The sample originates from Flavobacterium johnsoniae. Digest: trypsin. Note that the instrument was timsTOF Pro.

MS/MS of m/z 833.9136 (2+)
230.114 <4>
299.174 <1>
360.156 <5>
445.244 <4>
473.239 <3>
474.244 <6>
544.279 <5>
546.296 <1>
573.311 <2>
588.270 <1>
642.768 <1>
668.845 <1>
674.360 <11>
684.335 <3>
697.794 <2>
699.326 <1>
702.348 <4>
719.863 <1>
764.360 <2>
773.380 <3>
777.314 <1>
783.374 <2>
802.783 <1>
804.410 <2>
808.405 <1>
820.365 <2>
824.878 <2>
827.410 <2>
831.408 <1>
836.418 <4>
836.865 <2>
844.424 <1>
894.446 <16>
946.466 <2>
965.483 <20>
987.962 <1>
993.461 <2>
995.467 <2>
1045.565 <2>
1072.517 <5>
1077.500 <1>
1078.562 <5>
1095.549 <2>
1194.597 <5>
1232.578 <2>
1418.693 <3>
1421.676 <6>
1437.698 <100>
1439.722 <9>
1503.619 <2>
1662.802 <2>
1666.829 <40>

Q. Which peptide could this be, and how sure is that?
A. {"TQPFDLAGYTVGQNR": "firm, 99%"}

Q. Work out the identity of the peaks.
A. 1437.698 y13, 1666.829 p, 965.483 y9, 894.446 y8, 674.360 y6, 474.244 b4, 360.156 internal PFD, 1078.562 y10, 544.279 internal PFDLA, 230.114 b2, 702.348 b6, 684.335 b6-H2O, 773.380 b7, 473.239 internal PFDL, 573.311 y5, 993.461 b9, 1232.578 b12-H2O, 1077.500 b10-NH3, 299.174 a3